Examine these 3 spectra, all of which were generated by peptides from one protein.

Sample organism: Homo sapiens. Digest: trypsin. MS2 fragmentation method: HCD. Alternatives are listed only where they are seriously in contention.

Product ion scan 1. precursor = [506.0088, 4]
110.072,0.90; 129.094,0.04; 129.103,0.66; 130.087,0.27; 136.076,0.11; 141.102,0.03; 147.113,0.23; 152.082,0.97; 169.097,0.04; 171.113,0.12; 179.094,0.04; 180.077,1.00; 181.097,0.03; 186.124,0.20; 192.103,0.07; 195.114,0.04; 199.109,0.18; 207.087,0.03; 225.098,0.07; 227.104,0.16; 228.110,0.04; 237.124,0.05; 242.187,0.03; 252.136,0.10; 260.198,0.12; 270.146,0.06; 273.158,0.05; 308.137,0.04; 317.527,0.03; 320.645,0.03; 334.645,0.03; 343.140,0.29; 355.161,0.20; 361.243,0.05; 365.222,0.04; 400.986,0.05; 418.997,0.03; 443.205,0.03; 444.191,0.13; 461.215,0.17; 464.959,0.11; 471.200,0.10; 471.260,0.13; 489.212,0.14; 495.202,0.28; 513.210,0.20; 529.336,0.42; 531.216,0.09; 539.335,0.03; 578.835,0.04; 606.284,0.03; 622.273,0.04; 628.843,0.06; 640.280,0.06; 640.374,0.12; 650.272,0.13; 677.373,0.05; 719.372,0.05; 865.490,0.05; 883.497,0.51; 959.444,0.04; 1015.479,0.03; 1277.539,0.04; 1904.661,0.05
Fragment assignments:
y1	147.113
y2	260.198
y3	361.243
y5	529.336
y8	883.497
y12(2+)	628.843
y13(2+)	677.373
b1	180.077
b2	343.140
b3	444.191
b4	531.216
b5(2+)	334.645
y1-H2O	129.103
y1-NH3	130.087
y2-H2O	242.187
y6-NH3	640.374
y8-H2O	865.490
b4-H2O	513.210
b5-H2O	650.272
a1	152.082
int(PA-CO)	141.102
int(PA)	169.097
int(PT-CO)	171.113
int(PT-H2O)	181.097
int(GK)	186.124
int(PT)	199.109
int(SH-H2O)	207.087
int(SH)	225.098
int(PE)	227.104
int(PAT-H2O)	252.136
int(PAT)	270.146
int(SGK)	273.158
int(PEQ)	355.161
int(PTSGK)	471.260
int(YTSH)	489.212
immonium H	110.072
immonium Y	136.076
Likeliest peptide: (+42.01)-HYTSHPTSGKPEQPATLK (very high, 99%)

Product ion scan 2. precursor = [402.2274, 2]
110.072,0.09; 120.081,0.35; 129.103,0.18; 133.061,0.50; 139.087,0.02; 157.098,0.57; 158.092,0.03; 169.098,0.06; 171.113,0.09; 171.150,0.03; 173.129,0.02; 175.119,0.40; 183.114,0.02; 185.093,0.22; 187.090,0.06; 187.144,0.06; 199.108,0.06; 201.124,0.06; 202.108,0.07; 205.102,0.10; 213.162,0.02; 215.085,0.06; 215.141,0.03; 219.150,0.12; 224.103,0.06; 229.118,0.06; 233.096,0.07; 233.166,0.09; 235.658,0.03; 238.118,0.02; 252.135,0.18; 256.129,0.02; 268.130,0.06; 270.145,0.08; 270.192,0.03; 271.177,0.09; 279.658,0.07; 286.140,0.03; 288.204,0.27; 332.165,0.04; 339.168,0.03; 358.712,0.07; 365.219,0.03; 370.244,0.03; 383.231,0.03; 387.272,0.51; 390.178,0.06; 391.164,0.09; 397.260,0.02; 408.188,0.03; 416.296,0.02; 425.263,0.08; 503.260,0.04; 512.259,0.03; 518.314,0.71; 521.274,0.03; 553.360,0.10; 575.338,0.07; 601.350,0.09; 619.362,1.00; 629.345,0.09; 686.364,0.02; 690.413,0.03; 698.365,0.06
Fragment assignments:
y1	175.119
y2	288.204
y3	387.272
y4	518.314
y5	619.362
y6(2+)	358.712
b2	185.093
b3	286.140
y1-NH3	158.092
y2-H2O	270.192
y2-NH3	271.177
y3-NH3	370.244
y5-H2O	601.350
b3-H2O	268.130
a2	157.098
int(PT-CO)	171.113
int(PT)	199.108
int(TM-CO)	205.102
int(VL)	213.162
int(TM-H2O)	215.085
int(TM)	233.096
int(TMV)	332.165
Likeliest peptide: SPTMVLR (very high, 99%)

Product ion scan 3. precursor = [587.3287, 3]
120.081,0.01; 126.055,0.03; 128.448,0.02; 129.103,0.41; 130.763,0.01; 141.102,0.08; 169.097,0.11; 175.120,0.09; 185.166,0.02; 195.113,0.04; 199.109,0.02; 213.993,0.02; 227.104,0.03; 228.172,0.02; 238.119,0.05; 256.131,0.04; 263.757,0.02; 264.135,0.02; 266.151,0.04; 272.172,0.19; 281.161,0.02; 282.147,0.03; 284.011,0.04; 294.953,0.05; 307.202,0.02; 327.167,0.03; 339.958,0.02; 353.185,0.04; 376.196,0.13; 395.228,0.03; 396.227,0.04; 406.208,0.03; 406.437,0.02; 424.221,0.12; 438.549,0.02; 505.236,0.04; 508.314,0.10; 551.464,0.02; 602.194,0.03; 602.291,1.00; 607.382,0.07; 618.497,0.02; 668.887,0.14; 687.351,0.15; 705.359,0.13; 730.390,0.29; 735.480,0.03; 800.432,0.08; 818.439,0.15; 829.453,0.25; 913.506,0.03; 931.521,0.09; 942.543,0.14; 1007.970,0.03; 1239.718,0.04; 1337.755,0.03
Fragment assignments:
y1	175.120
y3	376.196
y4	505.236
y5	602.291
y6	730.390
y7	829.453
y8	942.543
y11	1239.718
y12(2+)	668.887
b2	195.113
b3	266.151
b4	353.185
b5	424.221
b8	705.359
b9	818.439
b10	931.521
b5-H2O	406.208
b8-H2O	687.351
b9-H2O	800.432
a5	396.227
int(PA-CO)	141.102
int(PA)	169.097
int(PE-CO)	199.109
int(PE)	227.104
int(VK)	228.172
int(PAS-H2O)	238.119
int(PAS)	256.131
int(PPS-H2O)	264.135
int(PPS)	282.147
int(PASA)	327.167
int(PPSI)	395.228
int(PPSIL)	508.314
int(PPSILV)	607.382
Likeliest peptide: PPASAPPSILVKPENSR (very high, 99%)

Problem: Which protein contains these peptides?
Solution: E3 ubiquitin-protein ligase SH3RF2 (SH3RF2, Q8TEC5).

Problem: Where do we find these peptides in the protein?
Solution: SPTMVLR (541-547), PPASAPPSILVKPENSR (617-633), HYTSHPTSGKPEQPATLK (655-672).

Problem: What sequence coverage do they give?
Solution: Covered: 42 of 729 residues = 6%.